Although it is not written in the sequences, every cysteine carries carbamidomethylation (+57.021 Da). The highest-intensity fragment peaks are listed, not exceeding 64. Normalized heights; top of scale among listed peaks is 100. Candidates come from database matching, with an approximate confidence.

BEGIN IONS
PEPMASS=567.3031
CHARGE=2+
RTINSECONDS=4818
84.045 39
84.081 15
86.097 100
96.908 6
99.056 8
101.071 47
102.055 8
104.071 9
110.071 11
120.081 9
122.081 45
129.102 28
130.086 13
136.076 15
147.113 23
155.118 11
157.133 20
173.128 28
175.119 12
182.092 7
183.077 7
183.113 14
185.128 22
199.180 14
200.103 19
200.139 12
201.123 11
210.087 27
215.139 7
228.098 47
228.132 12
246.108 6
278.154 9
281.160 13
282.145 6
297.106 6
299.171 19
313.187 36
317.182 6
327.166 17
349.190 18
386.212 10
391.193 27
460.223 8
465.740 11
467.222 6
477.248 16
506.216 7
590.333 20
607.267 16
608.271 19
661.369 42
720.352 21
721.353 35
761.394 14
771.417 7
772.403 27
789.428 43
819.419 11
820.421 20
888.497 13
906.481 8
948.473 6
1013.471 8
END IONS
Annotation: 84.045 imm(Q-NH3) | 84.081 imm(K-NH3) | 86.097 imm(L/I) | 101.071 imm(Q) | 129.102 y_1-H2O | 130.086 y_1-NH3 | 147.113 y_1 | 228.098 b_3-H2O | 246.108 b_3 | 278.154 y_2 | 299.171 internal VQA | 313.187 internal QAI | 327.166 b_4-H2O | 349.190 y_3 | 460.223 y_4-NH3 | 477.248 y_4 | 590.333 y_5 | 661.369 y_6 | 772.403 y_7-NH3 | 789.428 y_7 | 888.497 y_8
Match: GSTVQAIQAMK - 99%
Molecular formula: C47H84N14O16S; Mass error: +0.5 ppm; Bond coverage: 8 of 10

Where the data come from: Protein cleavage by trypsin. Acquisition details: instrument Q Exactive, fragmentation HCD.